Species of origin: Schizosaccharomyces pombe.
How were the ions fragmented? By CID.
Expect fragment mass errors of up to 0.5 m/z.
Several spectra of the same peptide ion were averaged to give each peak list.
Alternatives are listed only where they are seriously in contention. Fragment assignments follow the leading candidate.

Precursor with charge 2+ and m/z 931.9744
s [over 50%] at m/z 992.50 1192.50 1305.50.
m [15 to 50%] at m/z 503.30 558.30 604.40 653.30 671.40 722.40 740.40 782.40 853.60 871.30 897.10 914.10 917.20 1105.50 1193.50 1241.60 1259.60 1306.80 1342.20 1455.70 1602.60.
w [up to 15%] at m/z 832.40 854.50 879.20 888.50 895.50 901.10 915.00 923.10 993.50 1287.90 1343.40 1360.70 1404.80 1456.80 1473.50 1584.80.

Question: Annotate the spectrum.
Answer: {"y4": 503.30, "y5 +T": 604.40, "y7 +EV": 832.40, "y8 +C[Carbamidomethyl]": 992.50, "y9 +I": 1105.50, "y10 +S": 1192.50, "y11 +L": 1305.50, "y12 +V": 1404.80, "b5": 558.30, "b6 +L": 671.40, "b8 +SI": 871.30, "b11 +C[Carbamidomethyl]EV": 1259.60, "b12 +T": 1360.70, "b13 +L": 1473.50, "b7-H2O": 740.40, "b11-H2O": 1241.60, "b13-H2O": 1455.70, "b14-H2O": 1584.80, "b6-H2O or y11++": 653.30, "parent-H2O++": 923.10, "y8 isotope": 993.50, "y10 isotope": 1193.50, "b13-H2O isotope": 1456.80}

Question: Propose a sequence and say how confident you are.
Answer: IEDTVLSIC[Carbamidomethyl]EVTLENK (prob. 99%)